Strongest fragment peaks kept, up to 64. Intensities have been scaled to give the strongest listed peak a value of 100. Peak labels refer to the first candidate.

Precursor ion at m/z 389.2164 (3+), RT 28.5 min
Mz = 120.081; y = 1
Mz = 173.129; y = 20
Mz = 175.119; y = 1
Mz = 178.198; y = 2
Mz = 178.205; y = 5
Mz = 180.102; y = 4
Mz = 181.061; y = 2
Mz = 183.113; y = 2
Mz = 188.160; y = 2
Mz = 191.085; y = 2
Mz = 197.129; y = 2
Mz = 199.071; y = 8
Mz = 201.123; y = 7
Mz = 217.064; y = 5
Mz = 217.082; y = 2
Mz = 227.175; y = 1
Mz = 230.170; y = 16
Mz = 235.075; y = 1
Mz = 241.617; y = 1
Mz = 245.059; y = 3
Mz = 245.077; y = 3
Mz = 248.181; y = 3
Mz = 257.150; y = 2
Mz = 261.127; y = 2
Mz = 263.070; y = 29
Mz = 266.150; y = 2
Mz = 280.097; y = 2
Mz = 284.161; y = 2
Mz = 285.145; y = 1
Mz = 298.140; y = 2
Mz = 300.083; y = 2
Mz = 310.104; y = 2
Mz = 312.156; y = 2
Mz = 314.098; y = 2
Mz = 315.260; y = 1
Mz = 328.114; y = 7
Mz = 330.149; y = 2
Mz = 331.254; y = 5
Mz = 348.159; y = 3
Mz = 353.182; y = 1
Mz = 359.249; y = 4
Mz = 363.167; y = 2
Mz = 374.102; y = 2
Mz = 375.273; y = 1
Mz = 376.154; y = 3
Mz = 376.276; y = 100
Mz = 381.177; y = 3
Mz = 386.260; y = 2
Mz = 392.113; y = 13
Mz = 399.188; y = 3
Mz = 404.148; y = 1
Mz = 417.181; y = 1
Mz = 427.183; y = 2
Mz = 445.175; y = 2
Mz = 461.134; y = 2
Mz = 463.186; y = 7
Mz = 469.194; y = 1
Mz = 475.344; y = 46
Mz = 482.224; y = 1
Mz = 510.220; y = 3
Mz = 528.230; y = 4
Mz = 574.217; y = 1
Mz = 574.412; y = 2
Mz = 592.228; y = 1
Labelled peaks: 376.276 (y1 +K(+229.16)), 475.344 (y2 +V), 574.412 (y3 +V), 201.123 (b2 +SL), 348.159 (b3 +M(+15.99)), 463.186 (b4 +D), 592.228 (b5 +E), 359.249 (y1-NH3), 183.113 (b2-H2O), 284.161 (b3-CH4SO), 330.149 (b3-H2O), 399.188 (b4-CH4SO), 445.175 (b4-H2O), 528.230 (b5-CH4SO), 574.217 (b5-H2O), 173.129 (a2), 217.082 (internal-DE-CO), 235.075 (internal-M(+15.99)D-CO), 245.077 (internal-DE), 261.127 (internal-LM(+15.99)), 263.070 (internal-M(+15.99)D), 374.102 (internal-M(+15.99)DE-H2O), 376.154 (internal-LM(+15.99)D), 392.113 (internal-M(+15.99)DE), 230.170 (tag ion)
Candidate: SLM(+15.99)DEVVK(+229.16)
Match confidence: confident
PTMs: oxidation on M3 and a TMT 6/10/11-plex tag on K8; Chemical formula: C47[13C]4H89N10[15N]O17S; Error: +0.9 ppm; Cleavages seen: 6 of 7; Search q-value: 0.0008; Species: Mus musculus

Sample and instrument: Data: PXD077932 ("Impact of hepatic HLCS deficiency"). Sample origin: Mus musculus. The digest was prepared with trypsin. The spectra come from Orbitrap Fusion Lumos, and fragmentation was by HCD.